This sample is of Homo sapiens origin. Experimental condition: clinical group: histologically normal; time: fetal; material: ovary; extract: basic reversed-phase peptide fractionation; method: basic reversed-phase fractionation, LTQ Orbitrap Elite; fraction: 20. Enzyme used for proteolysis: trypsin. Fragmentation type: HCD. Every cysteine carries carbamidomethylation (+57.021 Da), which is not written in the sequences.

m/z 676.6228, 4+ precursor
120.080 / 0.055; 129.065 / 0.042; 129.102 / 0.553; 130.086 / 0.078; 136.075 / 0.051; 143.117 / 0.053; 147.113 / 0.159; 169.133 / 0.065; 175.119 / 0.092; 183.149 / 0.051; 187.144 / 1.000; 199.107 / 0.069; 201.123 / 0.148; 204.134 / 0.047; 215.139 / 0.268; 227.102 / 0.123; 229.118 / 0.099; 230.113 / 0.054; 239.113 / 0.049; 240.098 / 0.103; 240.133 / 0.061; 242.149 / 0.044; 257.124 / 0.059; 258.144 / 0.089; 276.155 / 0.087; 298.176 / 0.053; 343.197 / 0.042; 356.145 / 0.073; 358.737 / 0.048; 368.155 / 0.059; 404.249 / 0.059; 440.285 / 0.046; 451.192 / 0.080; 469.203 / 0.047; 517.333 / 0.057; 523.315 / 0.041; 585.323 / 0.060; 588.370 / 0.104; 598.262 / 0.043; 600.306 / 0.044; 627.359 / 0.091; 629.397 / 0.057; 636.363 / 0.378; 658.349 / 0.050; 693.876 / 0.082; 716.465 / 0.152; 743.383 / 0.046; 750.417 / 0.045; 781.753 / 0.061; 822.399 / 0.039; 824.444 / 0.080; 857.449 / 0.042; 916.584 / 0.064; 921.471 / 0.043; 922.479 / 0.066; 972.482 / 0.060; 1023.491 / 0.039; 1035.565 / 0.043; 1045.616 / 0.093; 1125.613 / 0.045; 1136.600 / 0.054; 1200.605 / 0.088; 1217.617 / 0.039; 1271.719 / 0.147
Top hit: TLQQQTFKIDIDPEETVKALKEK with an M+1 precursor
Confidence: very likely, 90%
Formula: C120H200N30O40; Explained intensity: 70%; Bonds covered: 13 of 22; Source protein: UV excision repair protein RAD23 homolog B (RAD23B, P54727); Residues: 7-29; Order not fixed by the main ion series: T1-L2, Q4-D10, P13-E14, T16-V17
Peak labels: a(2) (187.144), y(1)-H2O (129.102), y(11)++ (636.363), b(2) (215.139), y(1) (147.113), y(6) (716.465), internal TV (201.123), y(11) (1271.719), internal PE (227.102), y(5) (588.370), internal ID (229.118), y(9) (1045.616), y(11)-H2O++ (627.359), y(2)-H2O (258.144), y(2) (276.155), y(12)++ (693.876), y(1)-NH3 (130.086), internal PEE (356.145), internal PE-CO (199.107), y(8) (916.584), internal QQ (257.124), y(3) (404.249), y(4) (517.333), imm. F (120.080), internal QT (230.113), y(6)++ (358.737), y(13)++ (750.417), internal LQ (242.149), b(3) (343.197), y(9)++ (523.315)